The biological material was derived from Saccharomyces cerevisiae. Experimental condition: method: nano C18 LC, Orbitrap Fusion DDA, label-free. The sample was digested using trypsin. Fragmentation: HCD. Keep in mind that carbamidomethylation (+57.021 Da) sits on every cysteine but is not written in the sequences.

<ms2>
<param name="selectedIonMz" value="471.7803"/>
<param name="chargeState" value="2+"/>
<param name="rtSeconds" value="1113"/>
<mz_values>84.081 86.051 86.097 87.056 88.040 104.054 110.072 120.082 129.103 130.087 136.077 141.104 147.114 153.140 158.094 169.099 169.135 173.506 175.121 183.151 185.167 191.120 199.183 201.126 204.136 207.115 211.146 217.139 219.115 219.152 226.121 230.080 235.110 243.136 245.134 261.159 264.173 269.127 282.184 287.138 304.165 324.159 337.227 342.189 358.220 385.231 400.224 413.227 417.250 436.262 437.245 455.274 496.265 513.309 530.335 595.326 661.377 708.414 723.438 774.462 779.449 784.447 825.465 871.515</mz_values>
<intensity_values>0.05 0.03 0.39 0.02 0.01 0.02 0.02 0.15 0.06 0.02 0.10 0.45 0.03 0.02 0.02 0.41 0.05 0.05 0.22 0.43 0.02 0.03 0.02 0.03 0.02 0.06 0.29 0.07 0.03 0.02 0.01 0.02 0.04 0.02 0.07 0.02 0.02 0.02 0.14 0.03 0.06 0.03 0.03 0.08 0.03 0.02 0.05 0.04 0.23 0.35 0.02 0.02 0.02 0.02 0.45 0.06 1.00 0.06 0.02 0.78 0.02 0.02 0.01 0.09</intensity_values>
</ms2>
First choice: APLMILER
Probability correct: 99%
Formula: C42H75N11O11S
Theoretical neutral mass: 941.5368 Da
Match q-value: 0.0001
Source protein: Methylenetetrahydrofolate reductase 2 (MET13, P53128)
Residues whose order the peaks leave open: none
Peak assignments:
175.121 y1
304.165 y2
417.250 y3
530.335 y4
661.377 y5
774.462 y6
871.515 y7
436.262 y7^2+
169.099 b2
282.184 b3
413.227 b4
158.094 y1-NH3
287.138 y2-NH3
400.224 y3-NH3
513.309 y4-NH3
264.173 b3-H2O
141.104 a2
385.231 a4
183.151 int. PL-CO
211.146 int. PL
217.139 int. LM-CO
243.136 int. LE
245.134 int. LM
342.189 int. PLM
358.220 int. LMI
455.274 int. PLMI
86.097 imm. L/I
104.054 imm. M